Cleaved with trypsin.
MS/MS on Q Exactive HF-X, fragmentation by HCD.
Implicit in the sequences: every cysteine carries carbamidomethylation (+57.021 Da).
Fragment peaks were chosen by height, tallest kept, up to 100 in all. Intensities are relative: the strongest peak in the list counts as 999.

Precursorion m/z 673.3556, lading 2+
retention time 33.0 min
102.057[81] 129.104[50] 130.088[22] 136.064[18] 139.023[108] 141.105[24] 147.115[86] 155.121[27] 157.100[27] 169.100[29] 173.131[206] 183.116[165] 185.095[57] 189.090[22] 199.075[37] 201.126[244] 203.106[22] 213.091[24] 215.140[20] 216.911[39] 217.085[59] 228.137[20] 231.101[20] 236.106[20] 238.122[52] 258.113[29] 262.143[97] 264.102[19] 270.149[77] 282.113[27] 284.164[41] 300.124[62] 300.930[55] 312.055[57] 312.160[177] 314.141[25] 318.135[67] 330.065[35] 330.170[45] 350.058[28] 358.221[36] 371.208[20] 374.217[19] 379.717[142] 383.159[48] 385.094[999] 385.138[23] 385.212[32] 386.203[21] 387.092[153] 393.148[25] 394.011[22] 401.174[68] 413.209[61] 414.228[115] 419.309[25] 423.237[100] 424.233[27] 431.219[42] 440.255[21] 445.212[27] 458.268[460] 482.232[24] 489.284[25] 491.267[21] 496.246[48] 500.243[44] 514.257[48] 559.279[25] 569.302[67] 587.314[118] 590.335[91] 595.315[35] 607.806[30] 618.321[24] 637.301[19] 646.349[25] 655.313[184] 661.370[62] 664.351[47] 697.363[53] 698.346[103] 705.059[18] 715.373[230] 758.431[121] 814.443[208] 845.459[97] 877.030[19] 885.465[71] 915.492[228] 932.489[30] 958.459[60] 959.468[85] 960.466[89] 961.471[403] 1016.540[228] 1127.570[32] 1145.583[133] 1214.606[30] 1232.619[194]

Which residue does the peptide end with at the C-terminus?
K = lysine.

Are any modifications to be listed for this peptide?
The answer is no.

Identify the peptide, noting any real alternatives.
ISETTVQEPVDK
Estimated probability: 99%

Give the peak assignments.
Imm-E 102.06, y1-H2O 129.10, y1-NH3 130.09, y1 147.12, a2 173.13, b2-H2O 183.12, int TT-H2O 185.10, int SE-CO 189.09, int SE-H2O 199.08, b2 201.13, int TT 203.11, int ET-H2O 213.09, int SE 217.09, int VQ 228.14, int ET 231.10, int QE 258.11, y2 262.14, int SET-H2O 300.12, b3-H2O 312.16, int SET 318.14, b3 330.17, b4-H2O 413.21, b4 431.22, y4-H2O 440.26, y4 458.27, b5-H2O 514.26, y5-H2O 569.30, y5 587.31, y11-H2O++ 607.81, prec-H2O++ 664.35, y6-H2O 697.36, y6-NH3 698.35, y6 715.37, y7 814.44, y8 915.49, y9 1016.54, y10-H2O 1127.57, y10 1145.58, y11-H2O 1214.61, y11 1232.62

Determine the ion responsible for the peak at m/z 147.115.
For m/z 147.115, the assignment is y1: the last residue (K), charge 1+.